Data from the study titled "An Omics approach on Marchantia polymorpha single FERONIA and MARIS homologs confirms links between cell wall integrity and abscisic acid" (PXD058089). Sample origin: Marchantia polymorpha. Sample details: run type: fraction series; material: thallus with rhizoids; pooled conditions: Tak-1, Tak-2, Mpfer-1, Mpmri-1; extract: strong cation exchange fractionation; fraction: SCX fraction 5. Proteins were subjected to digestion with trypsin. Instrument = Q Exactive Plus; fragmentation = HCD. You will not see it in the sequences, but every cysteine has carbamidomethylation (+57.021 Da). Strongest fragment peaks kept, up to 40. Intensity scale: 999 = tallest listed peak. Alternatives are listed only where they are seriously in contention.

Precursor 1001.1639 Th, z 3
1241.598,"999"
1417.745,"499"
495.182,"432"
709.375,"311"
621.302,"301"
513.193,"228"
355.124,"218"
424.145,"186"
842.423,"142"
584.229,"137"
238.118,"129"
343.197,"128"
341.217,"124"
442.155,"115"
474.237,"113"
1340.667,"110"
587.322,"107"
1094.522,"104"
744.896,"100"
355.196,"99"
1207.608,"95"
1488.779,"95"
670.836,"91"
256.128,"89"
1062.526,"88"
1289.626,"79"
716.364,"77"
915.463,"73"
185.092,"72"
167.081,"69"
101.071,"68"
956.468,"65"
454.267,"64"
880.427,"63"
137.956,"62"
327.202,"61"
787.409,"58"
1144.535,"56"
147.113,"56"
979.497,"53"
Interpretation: TLQMIEAQFGSTPSAVVPSTNPTDTSPPK 0.99
Elemental formula: C130H209N33O46S
Calculated monoisotopic mass: 3000.4750 Da
Precursor mass error: -1.7 ppm
Intensity explained: 53%
Cleavages seen: 13 of 28
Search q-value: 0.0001
Measured neutral mass: 3000.470 Da
Fragment ions: Q immonium (101.07), y1 (147.11), internal PS-18 (167.08), internal PS (185.09), internal PSA-18 (238.12), internal PSA (256.13), y3 (341.22), b3 (343.20), internal PSAV (355.20), internal PSAVV (454.27), b4 (474.24), b5 (587.32), y12(2+) (621.30), y13(2+) (670.84), b6 (716.36), y8 (842.42), b8 (915.46), y9 (956.47), b9 (1062.53), y11 (1144.54), y12 (1241.60), b12-18 (1289.63), y13 (1340.67)